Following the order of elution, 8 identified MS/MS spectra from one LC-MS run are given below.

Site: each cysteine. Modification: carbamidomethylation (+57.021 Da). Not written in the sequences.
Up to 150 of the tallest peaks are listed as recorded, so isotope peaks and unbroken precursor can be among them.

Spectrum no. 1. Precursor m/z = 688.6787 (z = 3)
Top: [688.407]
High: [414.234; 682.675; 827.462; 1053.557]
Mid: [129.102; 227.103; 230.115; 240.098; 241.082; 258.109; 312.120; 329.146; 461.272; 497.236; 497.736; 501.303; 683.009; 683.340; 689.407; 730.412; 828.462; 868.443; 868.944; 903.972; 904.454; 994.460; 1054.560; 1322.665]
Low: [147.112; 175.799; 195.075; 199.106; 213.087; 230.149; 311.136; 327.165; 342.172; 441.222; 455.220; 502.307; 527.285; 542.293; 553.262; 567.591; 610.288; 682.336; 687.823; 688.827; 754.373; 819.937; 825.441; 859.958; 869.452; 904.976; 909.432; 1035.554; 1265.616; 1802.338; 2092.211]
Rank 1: QEAPSTKGPDPEPTQPGTVK (90%)
Chemical formula: C88H142N24O33
Precursor error: -1.4 ppm
Bond coverage: 9 of 19
Organism: Mus musculus
Measured neutral mass: 2063.014 Da
Labelled peaks: 147.112 y1; 501.303 y5; 730.412 y7; 827.462 y8; 414.234 y8++; 1053.557 y10; 527.285 y10++; 1265.616 y12; 1322.665 y13; 868.443 y17++; 903.972 y18++; 258.109 b2; 329.146 b3; 129.102 y1-H2O; 1035.554 y10-H2O; 240.098 b2-H2O; 241.082 b2-NH3; 311.136 b3-H2O; 312.120 b3-NH3; 994.460 b10-NH3; 497.236 b10-H2O++; 497.736 b10-NH3++; 610.288 b12-H2O++; 230.115 a2; 682.675 p-H2O+++; 199.106 PT internal; 213.087 PD internal; 227.103 PE internal; 230.149 TK internal; 327.165 PTQ internal; 553.262 PEPTQ internal; 502.307 y5 13C; 683.009 p-H2O+++ 13C; 683.340 p-H2O+++ 13C2; 828.462 y8 13C; 868.944 y17++ 13C; 869.452 y17++ 13C2; 1054.560 y10 13C

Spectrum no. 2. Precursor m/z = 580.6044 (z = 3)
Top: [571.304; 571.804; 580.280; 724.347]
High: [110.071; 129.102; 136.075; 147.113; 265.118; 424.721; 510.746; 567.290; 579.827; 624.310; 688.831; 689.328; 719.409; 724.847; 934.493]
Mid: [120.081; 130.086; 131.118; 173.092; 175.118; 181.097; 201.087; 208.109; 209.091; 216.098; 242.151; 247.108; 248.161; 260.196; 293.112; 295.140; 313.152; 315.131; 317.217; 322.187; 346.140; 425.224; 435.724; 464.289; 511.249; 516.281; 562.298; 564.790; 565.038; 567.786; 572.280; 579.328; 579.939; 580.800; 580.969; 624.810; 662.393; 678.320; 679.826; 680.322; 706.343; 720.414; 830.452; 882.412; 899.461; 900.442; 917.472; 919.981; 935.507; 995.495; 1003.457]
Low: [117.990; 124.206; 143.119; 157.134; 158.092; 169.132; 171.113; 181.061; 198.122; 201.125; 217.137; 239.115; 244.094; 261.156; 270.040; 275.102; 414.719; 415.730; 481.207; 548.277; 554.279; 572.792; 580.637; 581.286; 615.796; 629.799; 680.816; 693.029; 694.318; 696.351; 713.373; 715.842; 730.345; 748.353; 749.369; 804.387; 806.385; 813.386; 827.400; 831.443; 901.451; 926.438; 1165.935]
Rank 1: EYAENIGDGRSPEFR (99%)
Chemical formula: C74H110N22O27
Precursor error: +0.2 ppm
Bond coverage: 9 of 14
Measured neutral mass: 1738.791 Da
Labelled peaks: 175.118 y1; 322.187 y2; 548.277 y4; 424.721 y7++; 510.746 y9++; 567.290 y10++; 624.310 y11++; 688.831 y12++; 724.347 y13++; 293.112 b2; 158.092 y1-NH3; 1003.457 y9-NH3; 615.796 y11-NH3++; 679.826 y12-H2O++; 715.842 y13-NH3++; 275.102 b2-H2O; 346.140 b3-H2O; 265.118 a2; 315.131 AEN internal; 120.081 imm. F; 136.075 imm. Y; 425.224 y7++ 13C; 511.249 y9++ 13C; 567.786 y10++ 13C; 624.810 y11++ 13C; 680.322 y12-H2O++ 13C; 689.328 y12++ 13C; 724.847 y13++ 13C
Likely also present: QPSQGPTFGIK (2+, m/z 580.31): 147.113 y1; 260.196 y2; 313.152 b3; 317.217 y3; 464.289 y4; 719.409 y7; 934.493 y9

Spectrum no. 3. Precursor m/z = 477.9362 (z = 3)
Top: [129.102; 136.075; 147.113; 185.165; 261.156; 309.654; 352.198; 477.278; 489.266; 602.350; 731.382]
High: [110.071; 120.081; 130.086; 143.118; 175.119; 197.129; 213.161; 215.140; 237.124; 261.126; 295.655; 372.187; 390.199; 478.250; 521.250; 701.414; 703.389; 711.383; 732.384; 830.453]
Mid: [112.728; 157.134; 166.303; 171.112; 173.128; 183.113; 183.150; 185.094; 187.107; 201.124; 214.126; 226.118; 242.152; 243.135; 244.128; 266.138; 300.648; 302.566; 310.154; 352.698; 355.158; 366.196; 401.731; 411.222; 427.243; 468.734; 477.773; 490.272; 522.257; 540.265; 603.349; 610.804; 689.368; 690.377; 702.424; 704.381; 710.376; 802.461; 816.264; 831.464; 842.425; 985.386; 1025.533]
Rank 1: YNRSPIVLVENK (99%)
Chemical formula: C64H106N18O19
Precursor error: -1.0 ppm
Bond coverage: 8 of 11
Measured neutral mass: 1430.787 Da
Labelled peaks: 147.113 y1; 261.156 y2; 390.199 y3; 489.266 y4; 602.350 y5; 701.414 y6; 521.250 b4; 261.126 b4++; 309.654 b5++; 731.382 b6; 366.196 b6++; 830.453 b7; 129.102 y1-H2O; 130.086 y1-NH3; 244.128 y2-NH3; 372.187 y3-H2O; 300.648 b5-H2O++; 703.389 a6; 802.461 a7; 185.094 SP internal; 185.165 IV-CO internal; 213.161 IV internal; 136.075 imm. Y; 310.154 b5++ 13C; 490.272 y4 13C; 522.257 b4 13C; 603.349 y5 13C; 702.424 y6 13C; 732.384 b6 13C

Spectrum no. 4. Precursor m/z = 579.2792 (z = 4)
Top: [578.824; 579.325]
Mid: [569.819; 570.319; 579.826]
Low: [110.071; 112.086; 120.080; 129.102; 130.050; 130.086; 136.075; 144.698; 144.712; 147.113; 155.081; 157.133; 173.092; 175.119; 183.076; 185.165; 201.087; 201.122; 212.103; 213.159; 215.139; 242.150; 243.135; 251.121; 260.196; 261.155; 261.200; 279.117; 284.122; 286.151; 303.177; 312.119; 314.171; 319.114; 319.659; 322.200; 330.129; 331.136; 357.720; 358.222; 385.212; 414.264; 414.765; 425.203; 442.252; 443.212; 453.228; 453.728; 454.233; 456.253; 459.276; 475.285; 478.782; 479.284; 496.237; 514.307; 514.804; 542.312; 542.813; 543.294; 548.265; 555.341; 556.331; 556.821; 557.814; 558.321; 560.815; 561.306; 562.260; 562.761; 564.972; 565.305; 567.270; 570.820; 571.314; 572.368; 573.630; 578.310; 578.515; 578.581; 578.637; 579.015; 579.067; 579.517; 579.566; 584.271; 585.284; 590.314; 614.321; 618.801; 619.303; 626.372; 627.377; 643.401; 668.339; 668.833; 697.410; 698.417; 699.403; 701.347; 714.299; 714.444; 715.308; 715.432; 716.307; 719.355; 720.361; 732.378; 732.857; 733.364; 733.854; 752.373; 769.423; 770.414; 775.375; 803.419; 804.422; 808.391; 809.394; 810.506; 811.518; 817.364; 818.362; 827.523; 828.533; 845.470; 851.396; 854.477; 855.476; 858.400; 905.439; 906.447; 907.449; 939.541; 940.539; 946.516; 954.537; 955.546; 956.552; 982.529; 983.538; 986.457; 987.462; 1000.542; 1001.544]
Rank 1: ARLDSAEDQHLVEMEDTLNK (90%)
Chemical formula: C95H156N28O37S
Precursor error: -1.3 ppm
Bond coverage: 13 of 19
Organism: Mus musculus
Measured neutral mass: 2313.088 Da
Labelled peaks: 147.113 y1; 261.155 y2; 475.285 y4; 590.314 y5; 719.355 y6; 456.253 b4; 614.321 b6; 858.400 b8; 986.457 b9; 562.260 b10++; 618.801 b11++; 668.339 b12++; 732.857 b13++; 129.102 y1-H2O; 130.086 y1-NH3; 701.347 y6-H2O; 110.071 imm. H; 112.086 imm. R-NH3; 562.761 b10++ 13C; 619.303 b11++ 13C; 720.361 y6 13C; 733.364 b13++ 13C; 987.462 b9 13C

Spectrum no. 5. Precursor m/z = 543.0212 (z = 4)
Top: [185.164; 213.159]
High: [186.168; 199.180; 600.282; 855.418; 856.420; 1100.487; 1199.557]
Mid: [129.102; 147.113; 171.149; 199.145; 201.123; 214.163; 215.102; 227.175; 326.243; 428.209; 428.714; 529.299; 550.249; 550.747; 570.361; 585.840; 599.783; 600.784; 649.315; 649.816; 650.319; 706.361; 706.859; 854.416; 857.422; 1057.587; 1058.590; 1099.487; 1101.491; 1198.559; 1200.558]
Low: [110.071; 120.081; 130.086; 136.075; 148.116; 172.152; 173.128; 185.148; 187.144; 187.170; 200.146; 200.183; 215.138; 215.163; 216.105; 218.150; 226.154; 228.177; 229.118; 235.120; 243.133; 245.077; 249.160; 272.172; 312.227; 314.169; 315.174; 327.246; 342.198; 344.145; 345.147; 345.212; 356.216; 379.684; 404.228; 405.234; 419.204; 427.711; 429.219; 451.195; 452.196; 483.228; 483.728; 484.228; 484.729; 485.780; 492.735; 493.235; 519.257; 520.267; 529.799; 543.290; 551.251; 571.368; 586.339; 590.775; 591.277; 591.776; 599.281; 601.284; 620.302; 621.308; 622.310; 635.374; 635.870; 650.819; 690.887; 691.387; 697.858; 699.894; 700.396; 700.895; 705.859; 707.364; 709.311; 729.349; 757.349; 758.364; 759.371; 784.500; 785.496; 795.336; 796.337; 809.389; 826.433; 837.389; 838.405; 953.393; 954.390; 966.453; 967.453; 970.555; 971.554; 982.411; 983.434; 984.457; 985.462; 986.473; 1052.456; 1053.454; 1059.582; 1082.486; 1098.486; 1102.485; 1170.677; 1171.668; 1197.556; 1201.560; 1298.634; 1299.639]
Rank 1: ELVDKATNVVMNYSEIESK (90%)
Chemical formula: C93H153N23O34S
Precursor error: -5.3 ppm
Bond coverage: 7 of 18
Measured neutral mass: 2168.056 Da
Labelled peaks: 147.113 y1; 855.418 y7; 428.209 y7++; 1100.487 y9; 550.747 y9++; 1199.557 y10; 600.282 y10++; 1298.634 y11; 649.816 y11++; 243.133 b2; 342.198 b3; 129.102 y1-H2O; 130.086 y1-NH3; 837.389 y7-H2O; 419.204 y7-H2O++; 1082.486 y9-H2O; 591.277 y10-H2O++; 854.416 b8-NH3; 427.711 b8-NH3++; 649.315 b12-NH3++; 838.405 b15-H2O++; 215.138 a2; 136.075 imm. Y; 148.116 y1 13C; 428.714 y7++ 13C; 429.219 y7++ 13C2; 551.251 y9++ 13C; 591.776 y10-H2O++ 13C; 600.784 y10++ 13C; 601.284 y10++ 13C2; 650.319 y11++ 13C; 650.819 y11++ 13C2; 856.420 y7 13C; 857.422 y7 13C2; 1101.491 y9 13C; 1102.485 y9 13C2; 1200.558 y10 13C; 1201.560 y10 13C2; 1299.639 y11 13C
Likely also present: LLEVLSGETLPKPTK (3+, m/z 542.32): 227.175 b2; 345.212 y3; 356.216 b3; 570.361 y5; 970.555 y9; 1057.587 y10

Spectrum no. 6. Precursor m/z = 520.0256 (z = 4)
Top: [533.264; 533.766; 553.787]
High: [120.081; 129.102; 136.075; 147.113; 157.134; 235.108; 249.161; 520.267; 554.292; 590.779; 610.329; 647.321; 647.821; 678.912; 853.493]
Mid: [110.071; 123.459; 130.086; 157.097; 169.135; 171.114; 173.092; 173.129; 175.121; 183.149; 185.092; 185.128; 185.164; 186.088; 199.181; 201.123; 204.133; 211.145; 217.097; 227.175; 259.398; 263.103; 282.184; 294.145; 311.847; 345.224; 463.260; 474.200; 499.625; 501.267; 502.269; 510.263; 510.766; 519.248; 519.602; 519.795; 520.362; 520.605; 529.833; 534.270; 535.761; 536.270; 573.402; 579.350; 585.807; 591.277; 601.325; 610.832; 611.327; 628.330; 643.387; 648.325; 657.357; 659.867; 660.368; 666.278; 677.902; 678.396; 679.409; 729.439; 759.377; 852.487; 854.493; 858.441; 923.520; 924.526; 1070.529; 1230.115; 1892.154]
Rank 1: KLEQEMVLSQAFGRDLGR (90%)
Chemical formula: C89H149N27O28S
Precursor error: -2.6 ppm
Bond coverage: 7 of 17
Measured neutral mass: 2076.073 Da
Labelled peaks: 175.121 y1; 345.224 y3; 510.263 y9++; 553.787 y10++; 610.329 y11++; 659.867 y12++; 628.330 b5; 759.377 b6; 858.441 b7; 501.267 y9-H2O++; 601.325 y11-H2O++; 120.081 imm. F; 510.766 y9++ 13C; 554.292 y10++ 13C; 610.832 y11++ 13C; 660.368 y12++ 13C

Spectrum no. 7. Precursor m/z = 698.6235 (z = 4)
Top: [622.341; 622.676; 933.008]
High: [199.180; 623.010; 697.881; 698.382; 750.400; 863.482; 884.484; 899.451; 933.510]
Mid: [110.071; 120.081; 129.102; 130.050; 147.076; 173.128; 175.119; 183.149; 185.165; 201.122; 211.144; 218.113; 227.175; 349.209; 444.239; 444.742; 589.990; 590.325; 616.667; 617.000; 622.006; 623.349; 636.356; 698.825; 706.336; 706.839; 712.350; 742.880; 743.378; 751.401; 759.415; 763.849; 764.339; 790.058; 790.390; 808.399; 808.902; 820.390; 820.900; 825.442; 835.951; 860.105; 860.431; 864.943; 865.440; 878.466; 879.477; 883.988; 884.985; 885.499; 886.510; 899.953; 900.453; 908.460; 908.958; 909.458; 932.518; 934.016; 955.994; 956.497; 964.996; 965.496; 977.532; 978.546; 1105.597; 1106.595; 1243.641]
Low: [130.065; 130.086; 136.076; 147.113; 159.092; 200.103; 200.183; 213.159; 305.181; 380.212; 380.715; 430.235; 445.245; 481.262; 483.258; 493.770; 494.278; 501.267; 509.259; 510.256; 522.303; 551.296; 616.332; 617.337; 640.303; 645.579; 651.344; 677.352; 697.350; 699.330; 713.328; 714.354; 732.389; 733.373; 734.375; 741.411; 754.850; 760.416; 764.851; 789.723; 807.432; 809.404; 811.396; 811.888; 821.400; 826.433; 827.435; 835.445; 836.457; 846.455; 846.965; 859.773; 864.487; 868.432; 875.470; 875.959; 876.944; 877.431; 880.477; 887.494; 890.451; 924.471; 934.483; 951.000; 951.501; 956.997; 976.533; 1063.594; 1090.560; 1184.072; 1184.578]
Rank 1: KISTPVDVNNREMMLSIINSSITTK (99%)
Chemical formula: C118H207N33O40S2
Precursor error: +1.1 ppm
Bond coverage: 10 of 24
Organism: Mus musculus
Measured neutral mass: 2790.465 Da
Labelled peaks: 147.113 y1; 349.209 y3; 636.356 y6; 750.400 y7; 863.482 y8; 1063.594 y10; 741.411 b7; 742.880 b13++; 808.399 b14++; 864.943 b15++; 908.460 b16++; 964.996 b17++; 129.102 y1-H2O; 130.086 y1-NH3; 732.389 y7-H2O; 733.373 y7-NH3; 846.455 y8-NH3; 305.181 b6-NH3++; 899.451 b16-H2O++; 955.994 b17-H2O++; 445.245 MLSI internal; 734.375 y7-NH3 13C; 743.378 b13++ 13C; 751.401 y7 13C; 808.902 b14++ 13C; 809.404 b14++ 13C2; 864.487 y8 13C; 865.440 b15++ 13C; 899.953 b16-H2O++ 13C; 900.453 b16-H2O++ 13C2; 908.958 b16++ 13C; 909.458 b16++ 13C2; 956.497 b17-H2O++ 13C; 956.997 b17-H2O++ 13C2; 965.496 b17++ 13C

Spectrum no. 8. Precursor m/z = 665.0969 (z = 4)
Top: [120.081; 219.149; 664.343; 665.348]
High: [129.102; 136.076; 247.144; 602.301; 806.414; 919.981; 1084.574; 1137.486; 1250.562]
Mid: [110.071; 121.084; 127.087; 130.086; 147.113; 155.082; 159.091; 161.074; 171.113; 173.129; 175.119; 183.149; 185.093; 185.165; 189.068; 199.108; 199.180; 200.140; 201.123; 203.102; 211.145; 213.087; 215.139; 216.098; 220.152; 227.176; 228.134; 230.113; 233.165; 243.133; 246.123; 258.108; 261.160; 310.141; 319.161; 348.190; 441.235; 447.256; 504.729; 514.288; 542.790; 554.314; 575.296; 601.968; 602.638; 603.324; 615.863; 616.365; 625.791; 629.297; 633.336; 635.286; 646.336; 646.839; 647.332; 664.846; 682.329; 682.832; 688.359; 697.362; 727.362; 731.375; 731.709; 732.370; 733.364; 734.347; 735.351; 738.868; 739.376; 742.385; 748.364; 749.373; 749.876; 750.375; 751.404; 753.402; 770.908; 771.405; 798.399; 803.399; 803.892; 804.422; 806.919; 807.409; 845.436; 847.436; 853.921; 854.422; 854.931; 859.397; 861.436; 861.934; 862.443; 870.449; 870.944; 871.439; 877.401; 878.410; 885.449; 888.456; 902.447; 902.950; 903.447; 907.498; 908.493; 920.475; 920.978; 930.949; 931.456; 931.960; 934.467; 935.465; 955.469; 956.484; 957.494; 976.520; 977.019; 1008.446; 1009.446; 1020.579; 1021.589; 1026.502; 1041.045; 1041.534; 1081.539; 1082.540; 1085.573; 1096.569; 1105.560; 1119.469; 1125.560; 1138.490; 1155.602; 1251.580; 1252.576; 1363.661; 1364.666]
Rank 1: VFTTQELVQAFTHAPAALEADRGGK (99%)
Chemical formula: C118H185N33O37
Precursor error: -0.9 ppm
Bond coverage: 16 of 24
Organism: Mus musculus
Measured neutral mass: 2656.358 Da
Labelled peaks: 147.113 y1; 261.160 y3; 603.324 y6; 732.370 y7; 845.436 y8; 1084.574 y11; 542.790 y11++; 1155.602 y12; 697.362 y14++; 770.908 y15++; 806.414 y16++; 870.449 y17++; 919.981 y18++; 976.520 y19++; 1041.045 y20++; 804.422 y23+++; 247.144 b2; 348.190 b3; 129.102 y1-H2O; 130.086 y1-NH3; 688.359 y14-H2O++; 861.436 y17-H2O++; 861.934 y17-NH3++; 1096.569 y21-NH3++; 219.149 a2; 110.071 imm. H; 120.081 imm. F; 121.084 imm. F 13C; 220.152 a2 13C; 771.405 y15++ 13C; 806.919 y16++ 13C; 862.443 y17-NH3++ 13C; 870.944 y17++ 13C; 871.439 y17++ 13C2; 920.475 y18++ 13C; 920.978 y18++ 13C2; 977.019 y19++ 13C; 1085.573 y11 13C

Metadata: The study's record names Homo sapiens and Mus musculus. Sample conditions: strain: C57BL/6; material: cerebellum; genotype: Sacs knockout; extract: whole tissue lysate (8 M urea); method: Orbitrap Exploris 480. Protein cleavage by trypsin. Acquired with HCD fragmentation.